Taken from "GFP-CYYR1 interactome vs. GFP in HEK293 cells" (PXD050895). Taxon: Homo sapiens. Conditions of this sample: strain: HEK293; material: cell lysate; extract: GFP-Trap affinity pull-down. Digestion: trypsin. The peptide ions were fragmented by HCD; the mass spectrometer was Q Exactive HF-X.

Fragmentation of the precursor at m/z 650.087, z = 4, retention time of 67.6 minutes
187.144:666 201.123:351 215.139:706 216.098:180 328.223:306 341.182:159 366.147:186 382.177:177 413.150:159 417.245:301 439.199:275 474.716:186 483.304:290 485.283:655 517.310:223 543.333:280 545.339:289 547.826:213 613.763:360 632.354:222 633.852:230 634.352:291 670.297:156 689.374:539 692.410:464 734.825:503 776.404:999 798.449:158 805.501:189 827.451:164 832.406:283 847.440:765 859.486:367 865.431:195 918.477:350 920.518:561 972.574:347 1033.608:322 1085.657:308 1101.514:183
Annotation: {"y5": 632.354, "y9(2+)": 547.826, "y11(2+)": 633.852, "b4": 483.304, "b7": 798.449, "y11(2+) isotope": 634.352}
Proposed sequence: RVVQLSDACDMLGDHIVLDSVRR
P(correct): 0.60
Other possibilities: something else - 0.40
Probable co-eluting peptide: TLLIDELNKLK/2 at m/z 650.40, with b2 215.139, b3 328.223, y7 859.486, y8 972.574, y9 1085.657